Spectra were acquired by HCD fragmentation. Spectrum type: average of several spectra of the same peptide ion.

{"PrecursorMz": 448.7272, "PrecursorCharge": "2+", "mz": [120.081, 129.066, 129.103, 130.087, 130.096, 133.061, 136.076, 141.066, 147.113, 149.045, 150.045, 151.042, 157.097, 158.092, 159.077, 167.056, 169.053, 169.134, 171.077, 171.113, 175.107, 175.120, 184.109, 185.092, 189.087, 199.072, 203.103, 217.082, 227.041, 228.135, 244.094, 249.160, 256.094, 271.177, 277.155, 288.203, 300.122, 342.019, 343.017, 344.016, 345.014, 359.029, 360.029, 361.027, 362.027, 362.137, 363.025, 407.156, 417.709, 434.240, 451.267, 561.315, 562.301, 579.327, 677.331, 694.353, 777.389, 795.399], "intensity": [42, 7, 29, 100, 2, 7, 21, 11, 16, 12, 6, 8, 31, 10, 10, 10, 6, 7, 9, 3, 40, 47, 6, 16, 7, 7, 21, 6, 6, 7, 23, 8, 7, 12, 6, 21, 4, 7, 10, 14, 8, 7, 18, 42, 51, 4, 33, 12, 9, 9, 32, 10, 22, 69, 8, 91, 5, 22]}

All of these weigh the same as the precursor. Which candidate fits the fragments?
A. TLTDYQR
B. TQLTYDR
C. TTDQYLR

Choose C, TTDQYLR. The counts of b and y ions that match are 2 for A, 2 for B and 7 for C.

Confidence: high, 99%
Annotated peaks: 175.120 (y1) | 288.203 (y2) | 451.267 (y3) | 579.327 (y4) | 694.353 (y5) | 795.399 (y6) | 203.103 (b2) | 158.092 (y1-NH3) | 271.177 (y2-NH3) | 434.240 (y3-NH3) | 561.315 (y4-H2O) | 562.301 (y4-NH3) | 677.331 (y5-NH3) | 777.389 (y6-H2O) | 185.092 (b2-H2O) | 300.122 (b3-H2O) | 175.107 (a2) | 189.087 (TD-CO internal) | 199.072 (TD-H2O internal) | 217.082 (TD internal) | 244.094 (DQ internal) | 249.160 (YL-CO internal) | 277.155 (YL internal) | 407.156 (DQY internal) | 136.076 (immonium Y)